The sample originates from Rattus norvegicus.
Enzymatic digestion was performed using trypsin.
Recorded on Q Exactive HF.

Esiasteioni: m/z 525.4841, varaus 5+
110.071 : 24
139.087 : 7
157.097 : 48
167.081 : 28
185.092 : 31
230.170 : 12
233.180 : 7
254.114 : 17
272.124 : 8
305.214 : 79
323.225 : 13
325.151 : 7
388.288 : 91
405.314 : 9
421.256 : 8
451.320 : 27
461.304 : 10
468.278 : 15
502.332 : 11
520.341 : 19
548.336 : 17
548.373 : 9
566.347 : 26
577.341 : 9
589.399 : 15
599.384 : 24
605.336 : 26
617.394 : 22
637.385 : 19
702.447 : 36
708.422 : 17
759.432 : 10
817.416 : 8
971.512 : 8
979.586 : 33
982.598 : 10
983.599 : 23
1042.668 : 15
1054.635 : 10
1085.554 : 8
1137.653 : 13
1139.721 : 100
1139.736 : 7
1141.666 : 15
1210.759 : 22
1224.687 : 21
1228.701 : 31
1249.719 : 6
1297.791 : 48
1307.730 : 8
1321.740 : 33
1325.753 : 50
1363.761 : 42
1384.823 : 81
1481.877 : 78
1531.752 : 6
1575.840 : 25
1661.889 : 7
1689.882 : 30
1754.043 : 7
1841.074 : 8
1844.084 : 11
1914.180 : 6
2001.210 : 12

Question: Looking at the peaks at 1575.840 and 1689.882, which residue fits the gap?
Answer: Difference 114.042, in line with asparagine (N) (residue mass 114.043).

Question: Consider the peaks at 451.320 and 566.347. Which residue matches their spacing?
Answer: The observed gap, 115.027, agrees with the residue mass of aspartate (D), 115.027.

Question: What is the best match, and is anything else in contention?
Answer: [TMTpro]-YHPDK[TMTpro]NPDNPEAADK[TMTpro], near certain, 99%

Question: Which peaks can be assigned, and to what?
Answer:
imm. H: 110.071
cleaved tag: 305.214
y1: 451.320
b1: 468.278
y2-H2O: 548.336
y2: 566.347
a2: 577.341
b2: 605.336
y3: 637.385
y4: 708.422
b4: 817.416
b5: 1249.719
b6: 1363.761
b8: 1575.840
a9: 1661.889
b9: 1689.882